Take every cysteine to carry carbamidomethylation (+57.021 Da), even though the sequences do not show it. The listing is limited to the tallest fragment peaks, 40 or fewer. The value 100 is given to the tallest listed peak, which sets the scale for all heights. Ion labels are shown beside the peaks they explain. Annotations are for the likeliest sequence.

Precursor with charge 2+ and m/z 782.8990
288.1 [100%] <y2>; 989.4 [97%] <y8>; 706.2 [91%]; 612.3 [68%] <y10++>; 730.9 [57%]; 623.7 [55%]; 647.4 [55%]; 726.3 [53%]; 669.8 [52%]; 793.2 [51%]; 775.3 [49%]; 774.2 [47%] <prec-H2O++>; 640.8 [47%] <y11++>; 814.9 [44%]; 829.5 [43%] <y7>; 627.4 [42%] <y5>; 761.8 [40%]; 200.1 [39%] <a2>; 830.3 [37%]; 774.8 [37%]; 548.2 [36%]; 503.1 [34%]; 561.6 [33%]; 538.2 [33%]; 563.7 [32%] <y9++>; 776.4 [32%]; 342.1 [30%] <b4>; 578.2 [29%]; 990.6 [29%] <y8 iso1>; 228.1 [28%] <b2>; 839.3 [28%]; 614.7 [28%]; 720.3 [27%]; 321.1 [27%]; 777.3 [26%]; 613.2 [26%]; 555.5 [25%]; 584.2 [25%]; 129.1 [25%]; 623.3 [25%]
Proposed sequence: NLGGPHCTTPIELR
Posterior probability: 99%
Modified residues: only the fixed ones | Formula: C66H109N21O21S | Monoisotopic mass: 1563.7828 Da | Precursor error: +0.4 ppm | Bond coverage: 8 of 13 | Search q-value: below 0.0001 | Protein's organism: Trichodesmium erythraeum

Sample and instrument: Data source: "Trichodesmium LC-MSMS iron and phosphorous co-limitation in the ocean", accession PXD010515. Sample origin: Trichodesmium erythraeum IMS101. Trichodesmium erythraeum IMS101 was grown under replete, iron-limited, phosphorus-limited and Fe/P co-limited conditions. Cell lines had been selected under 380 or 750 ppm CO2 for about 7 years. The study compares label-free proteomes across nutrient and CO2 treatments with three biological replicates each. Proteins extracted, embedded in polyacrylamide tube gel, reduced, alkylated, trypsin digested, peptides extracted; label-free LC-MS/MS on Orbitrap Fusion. The sample: strain: IMS101. The proteins had been digested by trypsin. Source instrument: Orbitrap Fusion. Expect fragment mass errors of up to 0.5 m/z.